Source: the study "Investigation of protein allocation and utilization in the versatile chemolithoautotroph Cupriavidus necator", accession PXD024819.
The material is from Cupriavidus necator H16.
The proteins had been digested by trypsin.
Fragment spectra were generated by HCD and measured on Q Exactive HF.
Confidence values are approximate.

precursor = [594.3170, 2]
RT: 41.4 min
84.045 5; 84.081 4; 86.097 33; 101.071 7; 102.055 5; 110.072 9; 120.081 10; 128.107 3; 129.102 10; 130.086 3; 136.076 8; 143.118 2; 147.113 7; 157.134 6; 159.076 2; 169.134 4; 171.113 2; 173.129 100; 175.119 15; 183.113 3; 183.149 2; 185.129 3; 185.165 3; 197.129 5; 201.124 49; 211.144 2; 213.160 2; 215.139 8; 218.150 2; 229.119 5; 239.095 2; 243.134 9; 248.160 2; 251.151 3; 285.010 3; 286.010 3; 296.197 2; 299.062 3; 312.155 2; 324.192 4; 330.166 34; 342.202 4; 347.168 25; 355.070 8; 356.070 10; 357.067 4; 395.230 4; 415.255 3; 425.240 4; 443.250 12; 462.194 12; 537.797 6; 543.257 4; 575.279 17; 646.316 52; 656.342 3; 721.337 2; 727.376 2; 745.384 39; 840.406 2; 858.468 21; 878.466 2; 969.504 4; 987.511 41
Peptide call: TVELVALDGDR (0.99)
Mods: none | Molecular formula: C50H86N14O19 | Precursor mass error: +0.1 ppm | Bond coverage: 8 of 10 | Species: Cupriavidus necator | Neutral mass: 1186.619 Da
Peak identities:
- imm(E-H2O), 84.045
- imm(L/I), 86.097
- imm(E), 102.055
- int VA-CO, 143.118
- int AL-CO, 157.134
- int VA, 171.113
- a2, 173.129
- y1, 175.119
- b2-H2O, 183.113
- int AL, 185.129
- int LV-CO, 185.165
- b2, 201.124
- int LV, 213.160
- int EL-CO, 215.139
- int VE, 229.119
- int EL, 243.134
- b3-H2O, 312.155
- int VEL-H2O, 324.192
- b3, 330.166
- int VEL, 342.202
- y3, 347.168
- a4, 415.255
- b4-H2O, 425.240
- b4, 443.250
- y4, 462.194
- y5, 575.279
- y6, 646.316
- y7-H2O, 727.376
- y7, 745.384
- y8, 858.468
- y9-H2O, 969.504
- y9, 987.511